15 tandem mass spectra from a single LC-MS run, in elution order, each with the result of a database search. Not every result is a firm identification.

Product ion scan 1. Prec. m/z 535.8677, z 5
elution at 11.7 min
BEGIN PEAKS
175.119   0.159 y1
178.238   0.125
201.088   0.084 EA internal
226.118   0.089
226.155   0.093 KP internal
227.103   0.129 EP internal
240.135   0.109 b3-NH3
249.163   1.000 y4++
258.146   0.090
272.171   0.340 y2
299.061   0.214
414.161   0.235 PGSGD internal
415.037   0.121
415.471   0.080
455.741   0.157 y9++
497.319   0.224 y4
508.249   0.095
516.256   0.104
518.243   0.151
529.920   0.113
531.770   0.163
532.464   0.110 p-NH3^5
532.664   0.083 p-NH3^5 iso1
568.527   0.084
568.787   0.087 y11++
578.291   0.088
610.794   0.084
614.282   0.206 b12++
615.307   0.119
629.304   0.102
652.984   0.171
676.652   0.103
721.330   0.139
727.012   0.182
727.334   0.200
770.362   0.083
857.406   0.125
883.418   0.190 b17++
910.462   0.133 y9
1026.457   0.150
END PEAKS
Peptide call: KGASREPGEEADKPSPEPGSGDPKPR (confidence 0.60) or none of these (confidence 0.40)

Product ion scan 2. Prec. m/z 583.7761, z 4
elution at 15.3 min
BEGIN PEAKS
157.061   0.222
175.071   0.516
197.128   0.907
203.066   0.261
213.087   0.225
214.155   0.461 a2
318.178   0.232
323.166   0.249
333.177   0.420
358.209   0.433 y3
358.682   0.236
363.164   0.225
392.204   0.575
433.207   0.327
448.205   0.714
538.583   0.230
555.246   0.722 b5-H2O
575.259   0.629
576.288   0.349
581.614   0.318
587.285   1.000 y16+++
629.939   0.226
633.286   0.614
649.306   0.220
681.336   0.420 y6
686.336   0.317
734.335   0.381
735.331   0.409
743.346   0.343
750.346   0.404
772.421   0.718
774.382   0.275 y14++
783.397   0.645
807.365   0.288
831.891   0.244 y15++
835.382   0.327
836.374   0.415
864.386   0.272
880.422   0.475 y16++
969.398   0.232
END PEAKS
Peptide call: QIESDPDADKSTLNHADHPNK (confidence 0.90)

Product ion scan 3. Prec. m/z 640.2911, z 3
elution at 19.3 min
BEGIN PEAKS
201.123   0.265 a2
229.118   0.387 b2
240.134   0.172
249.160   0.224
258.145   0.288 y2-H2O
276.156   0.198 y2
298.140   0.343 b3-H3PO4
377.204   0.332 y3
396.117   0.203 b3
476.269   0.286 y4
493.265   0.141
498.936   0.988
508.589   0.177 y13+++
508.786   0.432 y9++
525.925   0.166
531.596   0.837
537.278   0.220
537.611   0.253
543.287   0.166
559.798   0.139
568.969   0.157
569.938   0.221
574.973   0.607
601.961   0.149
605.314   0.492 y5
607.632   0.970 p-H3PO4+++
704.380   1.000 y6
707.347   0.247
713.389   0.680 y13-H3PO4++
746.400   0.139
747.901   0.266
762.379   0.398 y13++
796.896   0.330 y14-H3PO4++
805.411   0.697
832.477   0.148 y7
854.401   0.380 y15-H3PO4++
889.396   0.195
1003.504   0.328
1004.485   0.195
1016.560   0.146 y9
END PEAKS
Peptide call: LDS(ph)PSRS(ph)PSKVEVTEK (confidence 0.90) or LDS(ph)PS(ph)RSPSKVEVTEK (confidence 0.05)

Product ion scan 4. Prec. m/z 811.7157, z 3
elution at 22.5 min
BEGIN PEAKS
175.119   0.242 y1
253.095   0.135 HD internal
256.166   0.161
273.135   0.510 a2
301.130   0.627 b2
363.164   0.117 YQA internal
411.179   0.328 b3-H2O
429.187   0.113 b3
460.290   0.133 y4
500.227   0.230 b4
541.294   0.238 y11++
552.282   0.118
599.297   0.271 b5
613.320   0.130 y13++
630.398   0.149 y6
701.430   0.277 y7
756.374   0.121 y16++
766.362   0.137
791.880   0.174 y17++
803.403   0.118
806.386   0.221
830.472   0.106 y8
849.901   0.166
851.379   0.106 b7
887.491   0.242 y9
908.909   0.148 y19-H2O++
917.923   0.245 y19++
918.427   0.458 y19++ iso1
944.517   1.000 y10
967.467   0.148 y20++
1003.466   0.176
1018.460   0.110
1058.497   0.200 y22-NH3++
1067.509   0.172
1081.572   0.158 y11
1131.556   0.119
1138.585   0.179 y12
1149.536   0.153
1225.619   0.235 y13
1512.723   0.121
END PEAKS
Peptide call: HYQAVHDAGNDSGHGGEAGLALTR (confidence 0.99)

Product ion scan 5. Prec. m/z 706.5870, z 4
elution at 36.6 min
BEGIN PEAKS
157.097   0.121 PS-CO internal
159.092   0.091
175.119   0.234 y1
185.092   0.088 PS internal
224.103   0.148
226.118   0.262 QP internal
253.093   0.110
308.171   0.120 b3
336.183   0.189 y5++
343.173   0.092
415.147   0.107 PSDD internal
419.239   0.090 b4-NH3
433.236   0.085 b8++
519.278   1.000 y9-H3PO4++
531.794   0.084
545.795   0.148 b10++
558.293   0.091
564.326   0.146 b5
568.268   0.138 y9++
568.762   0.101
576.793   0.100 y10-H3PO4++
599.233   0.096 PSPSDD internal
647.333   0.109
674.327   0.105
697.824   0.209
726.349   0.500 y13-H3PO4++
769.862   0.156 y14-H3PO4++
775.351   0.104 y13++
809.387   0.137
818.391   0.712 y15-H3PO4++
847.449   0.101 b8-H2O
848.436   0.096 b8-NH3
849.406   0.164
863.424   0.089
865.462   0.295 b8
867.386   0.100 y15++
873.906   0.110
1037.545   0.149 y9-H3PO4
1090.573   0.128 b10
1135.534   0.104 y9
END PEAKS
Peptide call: GLHKQPGFPQPSPSDDPSLS(ph)PRQDR (confidence 0.75) or GLHKQPGFPQPSPSDDPS(ph)LSPRQDR (confidence 0.15)

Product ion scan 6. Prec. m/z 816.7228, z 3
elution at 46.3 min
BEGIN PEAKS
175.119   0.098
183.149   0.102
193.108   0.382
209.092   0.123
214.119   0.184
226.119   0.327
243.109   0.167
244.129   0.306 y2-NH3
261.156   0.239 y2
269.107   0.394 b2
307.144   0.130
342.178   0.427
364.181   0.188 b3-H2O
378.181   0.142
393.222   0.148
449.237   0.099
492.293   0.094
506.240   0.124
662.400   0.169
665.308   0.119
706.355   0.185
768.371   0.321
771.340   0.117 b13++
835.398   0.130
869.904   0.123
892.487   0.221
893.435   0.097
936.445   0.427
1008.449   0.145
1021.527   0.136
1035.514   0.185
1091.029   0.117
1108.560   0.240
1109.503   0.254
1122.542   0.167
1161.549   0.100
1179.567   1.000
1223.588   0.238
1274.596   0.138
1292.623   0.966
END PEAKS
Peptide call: HMLGEDDYTRPPEPVYSTVNK (confidence 0.60) or none of these (confidence 0.40)
Likely also present: VNQIGSVTESLQAC(cam)K, 2+, precursor 817.41. Ions: b2 214.119; y2 307.144; b3 342.178; y3 378.181; y4 506.240; y6 706.355; y7 835.398; y8 936.445; y9 1035.514; y10 1122.542; y11 1179.567

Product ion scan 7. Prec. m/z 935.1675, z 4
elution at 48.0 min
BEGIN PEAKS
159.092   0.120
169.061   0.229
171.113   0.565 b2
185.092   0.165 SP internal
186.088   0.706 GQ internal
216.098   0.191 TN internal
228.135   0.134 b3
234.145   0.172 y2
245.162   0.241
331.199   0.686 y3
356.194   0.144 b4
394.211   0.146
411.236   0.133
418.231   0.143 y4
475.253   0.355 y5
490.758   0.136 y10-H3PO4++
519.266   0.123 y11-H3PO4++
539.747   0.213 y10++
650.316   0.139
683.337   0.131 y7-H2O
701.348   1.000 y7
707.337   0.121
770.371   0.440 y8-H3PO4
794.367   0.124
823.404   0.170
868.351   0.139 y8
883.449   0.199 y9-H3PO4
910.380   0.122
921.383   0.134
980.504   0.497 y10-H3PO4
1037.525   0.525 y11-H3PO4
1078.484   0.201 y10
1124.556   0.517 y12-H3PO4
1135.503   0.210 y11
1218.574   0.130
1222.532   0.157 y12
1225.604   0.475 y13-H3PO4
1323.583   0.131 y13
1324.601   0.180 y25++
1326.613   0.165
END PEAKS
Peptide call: GLGQMTTNADTDGDSYKDKTESVTSGPLS(ph)PEGSPSK (confidence 0.90)

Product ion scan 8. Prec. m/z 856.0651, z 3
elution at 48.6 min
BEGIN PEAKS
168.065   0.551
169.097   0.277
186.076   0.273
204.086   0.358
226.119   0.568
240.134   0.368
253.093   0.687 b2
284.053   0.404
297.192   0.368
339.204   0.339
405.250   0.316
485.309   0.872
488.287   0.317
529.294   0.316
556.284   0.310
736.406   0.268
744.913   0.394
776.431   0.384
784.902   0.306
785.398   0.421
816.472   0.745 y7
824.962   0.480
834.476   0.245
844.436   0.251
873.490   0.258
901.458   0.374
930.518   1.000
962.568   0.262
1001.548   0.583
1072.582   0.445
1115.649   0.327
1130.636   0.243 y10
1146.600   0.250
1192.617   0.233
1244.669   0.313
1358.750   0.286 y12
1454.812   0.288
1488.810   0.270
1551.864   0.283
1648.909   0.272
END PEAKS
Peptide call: DHS(ph)SQSEEEVVEGEKEVEALKK (confidence 0.25) or DHSS(ph)QSEEEVVEGEKEVEALKK (confidence 0.20) or DHSSQS(ph)EEEVVEGEKEVEALKK (confidence 0.15) or none of these (confidence 0.40)

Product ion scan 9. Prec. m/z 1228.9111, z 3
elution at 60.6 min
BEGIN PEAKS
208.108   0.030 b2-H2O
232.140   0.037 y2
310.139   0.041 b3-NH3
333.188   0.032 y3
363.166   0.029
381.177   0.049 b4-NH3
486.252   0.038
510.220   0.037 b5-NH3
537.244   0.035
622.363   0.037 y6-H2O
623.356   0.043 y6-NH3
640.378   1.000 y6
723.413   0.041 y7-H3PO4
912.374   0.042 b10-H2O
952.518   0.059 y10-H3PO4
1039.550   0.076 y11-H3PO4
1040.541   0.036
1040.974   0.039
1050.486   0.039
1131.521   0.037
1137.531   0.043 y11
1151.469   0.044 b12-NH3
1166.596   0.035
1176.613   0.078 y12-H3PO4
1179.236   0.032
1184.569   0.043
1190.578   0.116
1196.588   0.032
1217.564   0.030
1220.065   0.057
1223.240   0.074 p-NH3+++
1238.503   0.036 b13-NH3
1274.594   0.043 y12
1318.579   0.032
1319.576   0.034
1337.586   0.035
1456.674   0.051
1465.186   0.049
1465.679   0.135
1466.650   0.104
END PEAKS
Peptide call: QPTAEGSGSDTHSVESLTAQNLSLHSGTAT(ph)PPLTGR (confidence 0.55) or none of these (confidence 0.45)

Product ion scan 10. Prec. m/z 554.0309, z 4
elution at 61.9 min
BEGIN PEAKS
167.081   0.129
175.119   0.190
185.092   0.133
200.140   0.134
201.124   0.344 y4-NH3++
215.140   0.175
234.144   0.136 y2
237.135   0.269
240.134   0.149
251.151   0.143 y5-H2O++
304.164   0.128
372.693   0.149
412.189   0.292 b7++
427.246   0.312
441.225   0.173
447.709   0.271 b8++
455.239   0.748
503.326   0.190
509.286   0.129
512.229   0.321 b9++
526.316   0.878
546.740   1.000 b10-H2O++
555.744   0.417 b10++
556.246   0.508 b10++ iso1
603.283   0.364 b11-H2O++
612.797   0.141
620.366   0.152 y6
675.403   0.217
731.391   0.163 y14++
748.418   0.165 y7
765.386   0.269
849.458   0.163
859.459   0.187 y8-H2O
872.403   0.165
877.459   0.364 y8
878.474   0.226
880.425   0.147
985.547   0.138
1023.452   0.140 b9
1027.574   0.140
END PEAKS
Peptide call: LRDHDDAAESLIEQTTALSK (confidence 0.90)

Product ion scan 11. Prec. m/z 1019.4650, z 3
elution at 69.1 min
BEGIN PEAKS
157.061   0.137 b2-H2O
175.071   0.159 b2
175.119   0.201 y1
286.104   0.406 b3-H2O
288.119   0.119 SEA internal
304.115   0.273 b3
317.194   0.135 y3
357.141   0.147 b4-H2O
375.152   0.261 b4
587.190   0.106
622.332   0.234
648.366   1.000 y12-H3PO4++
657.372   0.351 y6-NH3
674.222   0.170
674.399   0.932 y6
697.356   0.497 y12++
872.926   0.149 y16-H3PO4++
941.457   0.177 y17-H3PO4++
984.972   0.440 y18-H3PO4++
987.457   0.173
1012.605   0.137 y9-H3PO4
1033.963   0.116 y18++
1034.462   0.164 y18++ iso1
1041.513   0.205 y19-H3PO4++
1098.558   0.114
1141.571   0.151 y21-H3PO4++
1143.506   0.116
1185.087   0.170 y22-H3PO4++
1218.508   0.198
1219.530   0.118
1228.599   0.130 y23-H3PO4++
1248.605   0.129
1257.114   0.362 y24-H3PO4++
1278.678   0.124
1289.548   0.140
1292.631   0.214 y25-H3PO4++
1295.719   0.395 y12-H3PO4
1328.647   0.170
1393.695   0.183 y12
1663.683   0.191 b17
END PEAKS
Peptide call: SSEAAGSSSLISHC(cam)SSDPADRLS(ph)PFLAAR (confidence 0.99)

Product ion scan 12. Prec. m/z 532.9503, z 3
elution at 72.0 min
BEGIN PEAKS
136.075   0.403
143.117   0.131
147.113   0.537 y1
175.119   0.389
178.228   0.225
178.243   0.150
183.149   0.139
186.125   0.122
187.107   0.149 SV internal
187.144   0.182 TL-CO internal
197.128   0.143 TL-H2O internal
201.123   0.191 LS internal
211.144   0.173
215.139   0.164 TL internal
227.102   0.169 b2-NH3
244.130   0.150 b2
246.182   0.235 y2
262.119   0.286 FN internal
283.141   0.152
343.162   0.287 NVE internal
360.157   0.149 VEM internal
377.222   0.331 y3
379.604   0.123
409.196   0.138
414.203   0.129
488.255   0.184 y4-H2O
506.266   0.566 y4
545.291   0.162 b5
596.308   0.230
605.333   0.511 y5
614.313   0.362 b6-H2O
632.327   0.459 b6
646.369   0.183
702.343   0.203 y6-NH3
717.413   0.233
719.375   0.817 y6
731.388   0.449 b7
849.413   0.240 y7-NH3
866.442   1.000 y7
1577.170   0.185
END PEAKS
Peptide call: DKTLSSVFNVEMVK (confidence 0.99)

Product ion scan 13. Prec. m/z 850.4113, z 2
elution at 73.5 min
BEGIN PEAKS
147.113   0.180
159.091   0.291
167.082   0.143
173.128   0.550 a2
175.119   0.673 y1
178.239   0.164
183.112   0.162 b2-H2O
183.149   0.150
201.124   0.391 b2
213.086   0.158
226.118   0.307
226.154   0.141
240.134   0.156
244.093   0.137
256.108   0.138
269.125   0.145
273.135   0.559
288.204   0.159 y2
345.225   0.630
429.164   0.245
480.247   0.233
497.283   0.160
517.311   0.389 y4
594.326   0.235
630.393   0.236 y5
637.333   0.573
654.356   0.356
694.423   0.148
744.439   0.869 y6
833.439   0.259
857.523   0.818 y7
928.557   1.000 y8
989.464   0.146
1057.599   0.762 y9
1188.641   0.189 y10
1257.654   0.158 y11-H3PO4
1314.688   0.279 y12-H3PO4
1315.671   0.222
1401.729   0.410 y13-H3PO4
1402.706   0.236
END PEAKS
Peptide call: VTSGS(ph)MEALNLTQLR (confidence 0.95)

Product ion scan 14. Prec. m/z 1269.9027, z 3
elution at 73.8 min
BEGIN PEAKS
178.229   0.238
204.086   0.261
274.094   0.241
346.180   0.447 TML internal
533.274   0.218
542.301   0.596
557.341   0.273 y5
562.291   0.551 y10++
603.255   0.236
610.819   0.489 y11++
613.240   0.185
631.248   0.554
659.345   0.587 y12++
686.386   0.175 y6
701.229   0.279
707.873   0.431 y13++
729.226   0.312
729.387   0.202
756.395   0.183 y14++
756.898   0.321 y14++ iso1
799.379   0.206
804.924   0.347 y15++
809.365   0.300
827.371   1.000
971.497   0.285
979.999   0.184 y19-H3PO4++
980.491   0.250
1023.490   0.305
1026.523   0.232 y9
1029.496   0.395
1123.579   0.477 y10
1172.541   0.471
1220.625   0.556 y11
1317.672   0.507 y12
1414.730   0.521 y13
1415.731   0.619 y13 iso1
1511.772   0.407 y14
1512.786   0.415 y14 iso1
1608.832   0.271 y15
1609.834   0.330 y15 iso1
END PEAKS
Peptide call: T(ph)LGSQSFNTSDSTMLTPPSS(ph)PPPPPPPNEEPATLR (confidence 0.20) or TLGSQS(ph)FNTSDSTMLTPPSS(ph)PPPPPPPNEEPATLR (confidence 0.10) or TLGS(ph)QSFNTSDSTMLTPPSS(ph)PPPPPPPNEEPATLR (confidence 0.05) or TLGSQSFNTSDSTMLT(ph)PPSS(ph)PPPPPPPNEEPATLR (confidence 0.05) or none of these (confidence 0.60)

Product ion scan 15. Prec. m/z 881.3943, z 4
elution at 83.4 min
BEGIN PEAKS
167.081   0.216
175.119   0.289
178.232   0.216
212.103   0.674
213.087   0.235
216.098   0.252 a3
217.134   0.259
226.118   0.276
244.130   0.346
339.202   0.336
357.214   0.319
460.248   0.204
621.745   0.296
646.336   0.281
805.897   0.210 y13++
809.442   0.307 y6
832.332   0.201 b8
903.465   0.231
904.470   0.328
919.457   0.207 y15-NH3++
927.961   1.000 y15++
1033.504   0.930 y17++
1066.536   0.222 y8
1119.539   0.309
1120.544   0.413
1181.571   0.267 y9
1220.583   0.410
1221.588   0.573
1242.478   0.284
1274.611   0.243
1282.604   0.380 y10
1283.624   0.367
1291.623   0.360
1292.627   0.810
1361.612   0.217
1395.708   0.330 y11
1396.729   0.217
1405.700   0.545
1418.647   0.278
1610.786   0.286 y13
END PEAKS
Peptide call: GDADTKDES(ph)EETVPNPFSQLTDQELEEYKK (confidence 0.55) or GDADTKDESEET(ph)VPNPFSQLTDQELEEYKK (confidence 0.30) or none of these (confidence 0.15)
Likely also present: AATIIATSEGSLWGLDR, 2+, precursor 880.97. Ions: y1 175.119; b3 244.130; b4 357.214; y4 460.248; y8 903.465; y10 1119.539; y11 1220.583; y12 1291.623

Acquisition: Derived from Mus musculus. Experimental condition: strain: C57; material: sensorimotor cortex homogenate; treatment: alpha-synuclein preformed fibrils; time: 3 months post-injection; extract: phosphopeptide enrichment (PolyMAC). Digest: trypsin. MS instrument: Orbitrap Fusion Lumos | fragmentation: HCD.